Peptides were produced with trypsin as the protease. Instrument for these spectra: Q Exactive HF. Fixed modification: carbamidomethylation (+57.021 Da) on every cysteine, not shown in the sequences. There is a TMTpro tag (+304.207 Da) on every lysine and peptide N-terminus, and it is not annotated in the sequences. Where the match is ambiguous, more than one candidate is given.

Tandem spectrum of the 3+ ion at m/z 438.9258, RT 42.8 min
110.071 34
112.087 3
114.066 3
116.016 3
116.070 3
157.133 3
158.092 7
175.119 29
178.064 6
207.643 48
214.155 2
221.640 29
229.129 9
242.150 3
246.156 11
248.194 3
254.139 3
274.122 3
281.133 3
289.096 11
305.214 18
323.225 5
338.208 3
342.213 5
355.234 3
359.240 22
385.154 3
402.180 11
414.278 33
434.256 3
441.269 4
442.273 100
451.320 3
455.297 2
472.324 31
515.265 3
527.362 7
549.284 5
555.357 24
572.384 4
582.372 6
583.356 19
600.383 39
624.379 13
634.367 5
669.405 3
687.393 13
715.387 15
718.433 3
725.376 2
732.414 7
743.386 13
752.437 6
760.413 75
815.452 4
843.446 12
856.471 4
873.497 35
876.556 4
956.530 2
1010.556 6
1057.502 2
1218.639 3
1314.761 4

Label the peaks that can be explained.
{"y1 +R": 175.119, "y2 +A": 246.156, "y3 +L": 359.240, "y4 +L": 472.324, "y5 +Q": 600.383, "y6 +C": 760.413, "y7 +L": 873.497, "b1 +H": 442.273, "b1^2+": 221.640, "b2 +L": 555.357, "b3 +C": 715.387, "b4 +Q": 843.446, "b5 +L": 956.530, "y1-NH3": 158.092, "y2-NH3": 229.129, "y3-NH3": 342.213, "y4-NH3": 455.297, "y5-NH3": 583.356, "y6-NH3": 743.386, "y7-NH3": 856.471, "a1": 414.278, "a2": 527.362, "a3": 687.393, "a4": 815.452, "precursor": 1314.761, "int(QL-CO)": 214.155, "int(QL)": 242.150, "int(LC)": 274.122, "int(CQ)": 289.096, "int(QLL)": 355.234, "int(LCQ)": 402.180, "int(LCQL)": 515.265, "imm. H": 110.071, "imm. R-NH3": 112.087, "intact tag": 305.214}

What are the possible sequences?
HLCQLLAR
Confidence: 0.99

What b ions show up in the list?
b1, b2, b3, b4 and b5.

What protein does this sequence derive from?
F-box and leucine-rich repeat protein 18 (Fbxl18, D3ZU50), residues 456 to 463; the same sequence is also encoded elsewhere (other genes: 1).